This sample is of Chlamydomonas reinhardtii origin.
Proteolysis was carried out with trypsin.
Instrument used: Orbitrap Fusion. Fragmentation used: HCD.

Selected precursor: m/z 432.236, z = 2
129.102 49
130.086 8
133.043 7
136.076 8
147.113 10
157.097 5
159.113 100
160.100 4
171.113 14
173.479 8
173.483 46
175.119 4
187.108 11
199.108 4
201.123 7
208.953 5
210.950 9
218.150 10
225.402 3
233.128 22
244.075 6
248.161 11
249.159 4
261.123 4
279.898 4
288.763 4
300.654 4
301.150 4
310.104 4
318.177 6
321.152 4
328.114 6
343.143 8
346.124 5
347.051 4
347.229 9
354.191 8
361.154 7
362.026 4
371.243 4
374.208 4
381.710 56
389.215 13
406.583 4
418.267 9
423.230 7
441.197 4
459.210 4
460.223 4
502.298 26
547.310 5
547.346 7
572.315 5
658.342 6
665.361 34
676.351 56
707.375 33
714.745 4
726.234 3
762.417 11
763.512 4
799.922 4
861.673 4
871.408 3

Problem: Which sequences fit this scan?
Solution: TPYLANGK
Confidence: very high, 99%
Next best: nothing close

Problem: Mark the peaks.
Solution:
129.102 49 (y1-H2O)
130.086 8 (y1-NH3)
133.043 7 (?)
136.076 8 (immonium Y)
147.113 10 (y1)
157.097 5 (?)
159.113 100 (?)
160.100 4 (?)
171.113 14 (a2)
173.479 8 (?)
173.483 46 (?)
175.119 4 (?)
187.108 11 (y2-NH3)
199.108 4 (b2)
201.123 7 (?)
208.953 5 (?)
210.950 9 (?)
218.150 10 (?)
225.402 3 (?)
233.128 22 (?)
244.075 6 (?)
248.161 11 (?)
249.159 4 (?)
261.123 4 (?)
279.898 4 (?)
288.763 4 (?)
300.654 4 (?)
301.150 4 (y3-NH3)
310.104 4 (?)
318.177 6 (y3)
321.152 4 (?)
328.114 6 (?)
343.143 8 (?)
346.124 5 (?)
347.051 4 (?)
347.229 9 (?)
354.191 8 (?)
361.154 7 (?)
362.026 4 (?)
371.243 4 (?)
374.208 4 (internal PYL)
381.710 56 (y7^2+)
389.215 13 (y4)
406.583 4 (?)
418.267 9 (?)
423.230 7 (parent-H2O^2+)
441.197 4 (?)
459.210 4 (?)
460.223 4 (?)
502.298 26 (y5)
547.310 5 (?)
547.346 7 (?)
572.315 5 (?)
658.342 6 (?)
665.361 34 (y6)
676.351 56 (?)
707.375 33 (?)
714.745 4 (?)
726.234 3 (?)
762.417 11 (y7)
763.512 4 (?)
799.922 4 (?)
861.673 4 (?)
871.408 3 (?)

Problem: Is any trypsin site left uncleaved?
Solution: Missed sites: 0.

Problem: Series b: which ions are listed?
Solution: b2.